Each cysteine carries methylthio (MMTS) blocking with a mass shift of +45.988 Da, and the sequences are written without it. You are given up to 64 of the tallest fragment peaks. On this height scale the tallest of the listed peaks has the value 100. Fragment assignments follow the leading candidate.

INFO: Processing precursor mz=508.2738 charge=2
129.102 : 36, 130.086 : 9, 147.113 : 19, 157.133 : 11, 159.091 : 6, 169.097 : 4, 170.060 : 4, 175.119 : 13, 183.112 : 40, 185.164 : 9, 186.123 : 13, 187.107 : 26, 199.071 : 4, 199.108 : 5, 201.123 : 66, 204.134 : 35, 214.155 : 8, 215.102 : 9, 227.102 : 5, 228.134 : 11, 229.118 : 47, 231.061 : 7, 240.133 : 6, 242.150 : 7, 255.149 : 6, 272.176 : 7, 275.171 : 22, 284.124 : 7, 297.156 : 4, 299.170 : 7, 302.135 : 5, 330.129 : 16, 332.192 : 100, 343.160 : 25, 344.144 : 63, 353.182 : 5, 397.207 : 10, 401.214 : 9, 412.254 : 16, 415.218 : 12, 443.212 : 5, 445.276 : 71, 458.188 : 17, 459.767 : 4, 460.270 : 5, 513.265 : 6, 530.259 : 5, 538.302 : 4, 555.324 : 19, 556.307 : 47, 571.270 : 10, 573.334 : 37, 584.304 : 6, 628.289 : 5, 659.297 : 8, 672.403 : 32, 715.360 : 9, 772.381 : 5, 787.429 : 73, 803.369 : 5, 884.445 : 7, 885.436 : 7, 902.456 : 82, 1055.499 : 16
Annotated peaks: 129.102 -> y1-H2O, 130.086 -> y1-NH3, 147.113 -> y1, 186.123 -> y2-H2O, 187.107 -> y2-NH3, 201.123 -> a2, 204.134 -> y2, 214.155 -> int(QI-CO), 215.102 -> int(DV), 228.134 -> int(VQ), 229.118 -> b2, 231.061 -> int(DD), 242.150 -> int(QI), 275.171 -> y3, 299.170 -> int(QIG), 330.129 -> int(DDV), 332.192 -> y4, 343.160 -> int(DVQ), 344.144 -> b3, 415.218 -> a4, 443.212 -> b4, 445.276 -> y5, 458.188 -> int(DDVQ), 556.307 -> y6-NH3, 571.270 -> b5, 573.334 -> y6, 672.403 -> y7, 787.429 -> y8, 884.445 -> y9-H2O, 885.436 -> y9-NH3, 902.456 -> y9
Assignment: LDDVQIGAGK
Assignment confidence: high
Mods: none | Molecular formula: C43H74N12O16 | Matched intensity: 77% | Bonds covered: 9 of 9 | From protein: Uncharacterized protein (AXG93_3102s1480, A0A176W9S1) | Observed mass: 1014.533 Da | Order taken from the database: none

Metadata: Species: Marchantia polymorpha. The digestion used trypsin. Instrument = Orbitrap Exploris 480; fragmentation = HCD.